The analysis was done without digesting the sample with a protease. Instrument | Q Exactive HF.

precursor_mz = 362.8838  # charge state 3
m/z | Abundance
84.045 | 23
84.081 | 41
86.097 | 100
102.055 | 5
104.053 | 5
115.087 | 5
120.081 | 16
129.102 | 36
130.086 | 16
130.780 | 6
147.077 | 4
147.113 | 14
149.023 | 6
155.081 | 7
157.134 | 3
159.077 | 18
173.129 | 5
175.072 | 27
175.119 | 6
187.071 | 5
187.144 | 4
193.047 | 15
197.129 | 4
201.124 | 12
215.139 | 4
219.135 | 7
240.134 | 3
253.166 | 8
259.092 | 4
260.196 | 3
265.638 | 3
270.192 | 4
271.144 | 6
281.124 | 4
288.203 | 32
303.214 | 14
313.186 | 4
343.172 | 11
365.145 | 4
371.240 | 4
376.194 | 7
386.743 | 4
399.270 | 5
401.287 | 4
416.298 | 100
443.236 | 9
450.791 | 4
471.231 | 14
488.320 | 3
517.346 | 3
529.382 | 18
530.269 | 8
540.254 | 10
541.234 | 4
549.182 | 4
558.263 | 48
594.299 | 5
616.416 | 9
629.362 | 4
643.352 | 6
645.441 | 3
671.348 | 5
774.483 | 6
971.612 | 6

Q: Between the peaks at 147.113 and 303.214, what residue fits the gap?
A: The gap equals 156.101 and corresponds to arginine (R), which has a residue mass of 156.101.

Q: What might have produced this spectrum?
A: DARQSIIRK
ID confidence: near certain

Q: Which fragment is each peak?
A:
y1 147.113
y2 303.214
y3 416.298
y4 529.382
y5 616.416
y7²⁺ 450.791
y8 971.612
b2 187.071
b3 343.172
b4 471.231
b5 558.263
b6 671.348
y1-H2O 129.102
y1-NH3 130.086
y3-NH3 399.270
b5-H2O 540.254
b5-NH3 541.234
a2 159.077
a4 443.236
a5 530.269
a6 643.352
int(SI-CO) 173.129
int(SI) 201.124
int(IR) 270.192
Q-NH3 immonium 84.045
K-NH3 immonium 84.081
L/I immonium 86.097

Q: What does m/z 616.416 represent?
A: The identity of the m/z 616.416 peak is y5: the last 5 residues (SIIRK), charge 1+.

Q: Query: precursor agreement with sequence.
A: Theory gives m/z 362.8841; the error is then -0.9 ppm.

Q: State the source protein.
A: ADP-ribosylation factor-like protein 6-interacting protein 4 (ARL6IP4, Q66PJ3), residues 178 to 186.